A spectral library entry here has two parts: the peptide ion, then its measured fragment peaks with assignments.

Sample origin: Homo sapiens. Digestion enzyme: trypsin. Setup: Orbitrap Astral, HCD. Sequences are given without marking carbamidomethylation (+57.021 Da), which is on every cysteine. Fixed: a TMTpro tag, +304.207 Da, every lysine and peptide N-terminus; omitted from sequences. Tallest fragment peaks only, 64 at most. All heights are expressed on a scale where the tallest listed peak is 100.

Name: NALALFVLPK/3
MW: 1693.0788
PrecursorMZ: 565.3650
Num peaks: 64
120.080 71 imm(F)
136.076 5
139.715 2
159.093 2
168.076 3
201.124 2
228.134 4
230.171 8
233.188 4
247.146 3
261.159 2 int LF
274.189 5
274.689 27 y2^2
280.711 2
301.689 5
302.194 14
305.214 8 whole tag
334.140 2
337.710 14
366.142 2
388.289 6
390.305 8
394.257 8
404.279 4
418.298 58
430.281 3
437.788 4
451.319 32 y1
473.284 5
474.727 3
490.292 9 b2
537.370 12
547.296 4
547.375 6
548.370 83 y2
560.351 9
560.661 11
591.458 3
600.340 4
602.377 3
603.374 11 b3
627.380 10
661.451 8 y3
673.416 5
674.413 100 b4
704.454 3
705.445 8
737.406 3
762.428 10
787.499 42 b5
801.296 7
868.514 2
883.424 3
905.548 4
906.573 5 a6
909.758 8
910.453 3
921.973 4
934.563 20 b6
1018.178 9
1033.631 7 b7
1094.866 5
1134.531 10
1310.801 6
Confidence in the match: 99%

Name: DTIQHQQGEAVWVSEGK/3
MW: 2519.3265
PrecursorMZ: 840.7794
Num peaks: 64
110.071 46 imm(H)
159.091 24 imm(W)
187.071 12 int GE
221.102 18
241.100 13
266.123 16 int QH
287.144 16
298.102 14
305.217 12
323.226 17
369.138 12
380.155 15
420.238 51 b1
426.163 20
434.170 13
436.251 14
450.246 74 b5^2
451.208 17
451.320 60 y1
484.274 12
508.343 100 y2
514.275 43 b6^2
515.270 12
521.287 50 b2
522.788 17
564.306 18
569.301 12 b7-18^2
570.293 18
578.306 58 b7^2
584.250 11
598.298 13 b8-17^2
606.816 32 b8^2
616.360 17 b3-18
634.370 34 b3
645.388 20
654.307 12
657.345 63
657.837 13
662.342 17
662.841 39
663.323 31
671.337 86 b9^2
671.839 97 b9^2+i
706.708 13
706.855 93 b10^2
716.855 20
724.418 95 y4
728.431 13
729.389 20
747.380 19 b11-18^2
756.889 40
762.432 92 b4
823.479 58 y5
827.434 21
889.977 16
899.487 30 b5
917.521 14
967.393 21
1006.493 13
1108.637 15 y7
1310.989 36
1637.857 82
1647.750 13
1706.786 12
Confidence in the match: 99%

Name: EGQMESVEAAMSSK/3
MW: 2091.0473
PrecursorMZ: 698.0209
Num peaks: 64
136.076 33
159.116 16
175.118 10
187.109 13
200.102 11
227.139 17
229.119 19
230.169 22
232.140 76
316.149 15 int ESV
329.178 16
330.110 14
339.194 56
347.705 17
375.692 17
403.220 16
405.185 10
440.211 19
451.320 62 y1
455.228 13
459.763 19
461.309 11
474.222 18
474.721 57
483.244 13
483.728 41
495.281 13
510.258 14
524.257 61
538.350 38 y2
588.786 11
589.260 10
606.342 56
607.369 13 y3-18
619.338 94 b3
624.383 17
625.386 86 y3
645.357 14
677.375 15
683.348 13
691.652 11
733.351 12 b4-17
749.915 10
750.375 30 b4
756.427 51 y4
798.260 11
805.435 100
815.804 16
827.466 13 y5
879.423 60 b5
898.502 16 y6
918.516 21
930.919 18
948.438 87 b6-18
950.241 9
956.399 9
965.410 32
966.453 54 b6
968.415 11
969.902 11
989.556 20
1065.531 19 b7
1194.567 18 b8
1247.583 11 b9-18
Confidence in the match: 99%

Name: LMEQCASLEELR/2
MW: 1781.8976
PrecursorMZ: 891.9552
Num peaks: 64
112.086 24 imm(R-17)
120.080 16
136.075 21
175.119 38 y1
211.144 17
230.169 20
232.179 13
262.138 16
263.108 15
288.203 36 y2
295.138 16
305.218 16
318.694 15
331.146 18
346.123 16
347.096 15
348.255 16
353.197 17
358.225 16
371.174 18
387.232 33
388.287 16
390.302 20 a1
417.242 20 y3
418.298 73 b1
437.224 22
487.288 14
520.231 13
522.318 13
549.338 20 b2
601.341 22
611.798 25
615.796 14
645.421 15
700.607 29
724.277 24
737.337 28
742.359 28
760.451 15
799.423 18 y7-18
840.364 20
869.978 18
945.470 15
955.483 91
977.465 16 y8
991.739 27
995.517 13
1105.527 41 y9
1126.856 36
1135.289 33
1155.600 48
1162.605 47
1166.615 16
1193.947 21
1211.580 16
1279.607 13
1365.609 74 y11
1407.636 32
1417.684 18
1586.820 18
1622.767 45
1626.789 34
1627.786 100
1750.909 18
Confidence in the match: 99%

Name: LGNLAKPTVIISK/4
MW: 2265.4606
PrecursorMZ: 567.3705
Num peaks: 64
110.072 12
173.128 11
181.097 18
209.652 7
213.087 10
253.177 7
256.648 6
260.171 6
262.086 5
270.179 7
280.165 7
286.163 8
305.214 25 whole tag
312.155 6
314.167 5
355.200 8
358.164 5
380.751 7
383.262 5
388.286 13
420.705 7
433.269 6
441.747 5
451.319 24 y1
461.308 10
521.287 10
523.719 6
531.345 11 y7^2
535.263 7
538.350 43 y2
541.802 7
552.370 6
570.706 6
572.269 6
589.360 47 b3
594.878 7 b6-17^2
595.380 13
598.823 9
601.859 5
602.891 14
603.394 100 b6^2
651.438 9 y3
651.920 7 b7^2
670.885 8
679.935 9
702.446 15 b4
712.441 13
719.928 7
724.936 5
730.444 6
737.983 15
744.474 9
751.976 16 b9^2
762.431 11
764.522 8 y4
798.023 6
809.018 9
863.586 8 y5
866.503 6
904.517 7
948.866 23
1143.210 15
1291.930 30
1323.371 13
Confidence in the match: 99%